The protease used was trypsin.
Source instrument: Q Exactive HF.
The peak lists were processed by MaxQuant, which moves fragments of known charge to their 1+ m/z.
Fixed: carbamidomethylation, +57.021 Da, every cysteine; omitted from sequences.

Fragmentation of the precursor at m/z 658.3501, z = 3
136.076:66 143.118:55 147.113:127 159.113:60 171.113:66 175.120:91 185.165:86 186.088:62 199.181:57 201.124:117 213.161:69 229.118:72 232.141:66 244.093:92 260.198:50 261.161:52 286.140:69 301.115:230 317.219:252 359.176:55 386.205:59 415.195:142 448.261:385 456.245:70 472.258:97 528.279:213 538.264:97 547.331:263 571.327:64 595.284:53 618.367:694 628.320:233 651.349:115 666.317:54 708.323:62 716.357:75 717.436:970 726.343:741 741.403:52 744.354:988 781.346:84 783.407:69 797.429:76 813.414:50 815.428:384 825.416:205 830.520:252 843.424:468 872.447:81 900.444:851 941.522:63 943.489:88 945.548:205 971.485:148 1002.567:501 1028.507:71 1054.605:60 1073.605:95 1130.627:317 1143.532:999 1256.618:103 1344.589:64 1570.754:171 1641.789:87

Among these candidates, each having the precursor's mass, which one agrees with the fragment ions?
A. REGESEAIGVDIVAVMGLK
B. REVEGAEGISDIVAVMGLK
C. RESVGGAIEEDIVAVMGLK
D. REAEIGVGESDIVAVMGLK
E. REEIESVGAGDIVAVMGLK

E (REEIESVGAGDIVAVMGLK). Series b and y, matched ions: 13 for A, 14 for B, 14 for C, 13 for D and 22 for E.

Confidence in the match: 0.99
Peaks accounted for:
143.118  int VA-CO
147.113  y1
159.113  y3++
171.113  int VA
185.165  int IV-CO
186.088  int GAG
201.124  int DI-CO
213.161  int IV
229.118  int DI
244.093  int AGD
260.198  y2
286.140  int GDI
301.115  int GAGD
317.219  y3
359.176  int AVMG
415.195  b3
448.261  y4
528.279  b4
547.331  y5
618.367  y6
716.357  a6
717.436  y7
726.343  b6-H2O
744.354  b6
815.428  a7
825.416  b7-H2O
830.520  y8
843.424  b7
872.447  a8
900.444  b8
943.489  a9
945.548  y9
971.485  b9
1002.567  y10
1028.507  b10
1073.605  y11
1130.627  y12
1143.532  b11
1256.618  b12